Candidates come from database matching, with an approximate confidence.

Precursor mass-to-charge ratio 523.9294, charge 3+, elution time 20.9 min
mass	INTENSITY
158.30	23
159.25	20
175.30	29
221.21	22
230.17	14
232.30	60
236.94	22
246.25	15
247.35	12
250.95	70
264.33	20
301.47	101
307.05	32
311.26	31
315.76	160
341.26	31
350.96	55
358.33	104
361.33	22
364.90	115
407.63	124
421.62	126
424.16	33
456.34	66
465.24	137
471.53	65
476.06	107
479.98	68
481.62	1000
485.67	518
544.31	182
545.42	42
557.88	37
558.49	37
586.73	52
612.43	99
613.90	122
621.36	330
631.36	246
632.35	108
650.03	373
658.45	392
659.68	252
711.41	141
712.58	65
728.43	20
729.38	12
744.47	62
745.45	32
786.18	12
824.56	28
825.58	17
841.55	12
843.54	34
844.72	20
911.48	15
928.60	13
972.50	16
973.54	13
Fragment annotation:
| m/z | ion |
|---|---|
| 175.30 | y1 |
| 232.30 | y2 |
| 471.53 | y8++ |
| 613.90 | y10++ |
| 728.43 | b4 |
| 841.55 | b5 |
| 928.60 | b6 |
| 465.24 | b6++ |
| 557.88 | b7++ |
| 358.33 | y4-H3PO4 |
| 544.31 | y5-H3PO4 |
| 631.36 | y6-H3PO4 |
| 744.47 | y7-H3PO4 |
| 843.54 | y8-H3PO4 |
| 972.50 | y9-H3PO4 |
| 612.43 | b3-NH3 |
| 711.41 | b4-NH3 |
| 364.90 | b4++ or y6++ |
| 421.62 | y7++ or b5++ |
| 545.42 | y5-H3PO4 13C |
| 632.35 | y6-H3PO4 13C |
| 712.58 | b4-NH3 13C |
| 745.45 | y7-H3PO4 13C |
| 844.72 | y8-H3PO4 13C |
| 973.54 | y9-H3PO4 13C |
Assignment: [TMT6plex]-NREVISWGS[Phospho]GR
Probability: 99%
Mods: a TMT 6/10/11-plex tag on the N-terminus and phosphorylation on S9 | Chemical formula: C61[13C]4H106N20[15N]O22P | Precursor mass error: +0.0 ppm | Explained intensity: 32% | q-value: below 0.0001 | Source protein: Ataxin-2 (ATXN2, Q99700) | Location: 500-510 | Taxon: Homo sapiens

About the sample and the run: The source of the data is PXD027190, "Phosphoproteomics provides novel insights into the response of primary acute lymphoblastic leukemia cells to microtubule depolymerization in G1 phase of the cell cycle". The sample was obtained from Homo sapiens. RIPA lysis, FASP trypsin/LysC digestion, TMT10-plex labelling, TiO2 and Fe-NTA phosphopeptide enrichment, basic pH RP fractionation into 18 super-fractions, nanoLC C18, Orbitrap Fusion Lumos SPS-MS3. Digested with trypsin. Data acquired on Orbitrap Fusion Lumos. Fragment m/z values are accurate only to about 0.5.